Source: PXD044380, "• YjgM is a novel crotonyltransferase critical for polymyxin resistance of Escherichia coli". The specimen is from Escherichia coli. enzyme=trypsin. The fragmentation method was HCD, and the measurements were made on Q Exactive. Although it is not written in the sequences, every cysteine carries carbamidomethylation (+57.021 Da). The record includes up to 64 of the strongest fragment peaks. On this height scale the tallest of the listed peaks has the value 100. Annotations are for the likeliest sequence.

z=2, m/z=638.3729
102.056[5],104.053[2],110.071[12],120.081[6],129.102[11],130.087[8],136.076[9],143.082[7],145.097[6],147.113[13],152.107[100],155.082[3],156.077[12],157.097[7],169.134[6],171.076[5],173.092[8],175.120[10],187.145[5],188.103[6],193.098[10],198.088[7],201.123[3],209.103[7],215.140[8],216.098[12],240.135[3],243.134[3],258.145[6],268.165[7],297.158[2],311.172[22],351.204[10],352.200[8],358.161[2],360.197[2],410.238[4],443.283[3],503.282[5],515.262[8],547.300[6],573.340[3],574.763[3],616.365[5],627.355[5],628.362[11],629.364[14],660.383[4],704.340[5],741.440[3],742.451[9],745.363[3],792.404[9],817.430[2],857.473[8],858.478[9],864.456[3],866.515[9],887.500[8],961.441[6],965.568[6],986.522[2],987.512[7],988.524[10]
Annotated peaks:
147.113  y1
503.282  y4
616.365  y5
866.515  y7
965.568  y8
311.172  b2
410.238  b3
547.300  b4
660.383  b5
887.500  b7
129.102  y1-H2O
130.087  y1-NH3
258.145  y2-H2O
629.364  p-H2O++
102.056  immonium E
110.071  immonium H
Best hit: NK(cr)VHIINLEK (99%)
Molecular formula: C58H98N16O16 | Calculated monoisotopic mass: 1274.7347 Da | Bond coverage: 7 of 9 | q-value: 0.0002 | Protein: Small ribosomal subunit protein uS2 (rpsB, P0A7V2) | Organism: Escherichia coli | Observed mass: 1274.731 Da | Residues whose order the peaks leave open: N1-K2, L8-E9